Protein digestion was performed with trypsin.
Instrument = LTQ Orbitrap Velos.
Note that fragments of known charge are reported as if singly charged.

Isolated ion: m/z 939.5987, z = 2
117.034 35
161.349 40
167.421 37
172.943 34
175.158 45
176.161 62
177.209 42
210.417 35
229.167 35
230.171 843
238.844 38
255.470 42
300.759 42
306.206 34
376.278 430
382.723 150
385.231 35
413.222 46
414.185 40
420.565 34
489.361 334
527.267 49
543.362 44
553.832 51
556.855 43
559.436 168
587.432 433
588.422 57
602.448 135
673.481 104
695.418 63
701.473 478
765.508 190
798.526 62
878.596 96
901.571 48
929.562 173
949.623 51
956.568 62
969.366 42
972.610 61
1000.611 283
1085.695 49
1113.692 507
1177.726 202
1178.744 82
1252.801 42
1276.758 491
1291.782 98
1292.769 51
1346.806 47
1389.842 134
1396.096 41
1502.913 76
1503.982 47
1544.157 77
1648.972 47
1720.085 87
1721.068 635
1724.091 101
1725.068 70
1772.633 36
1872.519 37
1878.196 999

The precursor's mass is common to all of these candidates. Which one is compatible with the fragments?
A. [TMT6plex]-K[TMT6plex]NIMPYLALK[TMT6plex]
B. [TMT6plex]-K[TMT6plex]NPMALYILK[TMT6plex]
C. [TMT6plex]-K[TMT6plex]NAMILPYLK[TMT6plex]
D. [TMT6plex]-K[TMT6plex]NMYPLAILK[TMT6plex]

B: [TMT6plex]-K[TMT6plex]NPMALYILK[TMT6plex]. Counting the matched b and y ions gives 10 for A, 18 for B, 9 for C and 12 for D.

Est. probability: 99%
Identified fragments: 376.28 [y1], 489.36 [y2], 602.45 [y3], 765.51 [y4], 878.60 [y5], 949.62 [y6], 1177.73 [y8], 1291.78 [y9], 587.43 [b1], 701.47 [b2], 798.53 [b3], 929.56 [b4], 1000.61 [b5], 1113.69 [b6], 1276.76 [b7], 1389.84 [b8], 695.42 [b8^2], 1502.91 [b9], 559.44 [a1], 673.48 [a2], 901.57 [a4], 972.61 [a5], 1085.70 [a6], 1878.20 [parent], 413.22 [int. PMAL], 414.19 [int. NPMA], 230.17 [tag ion]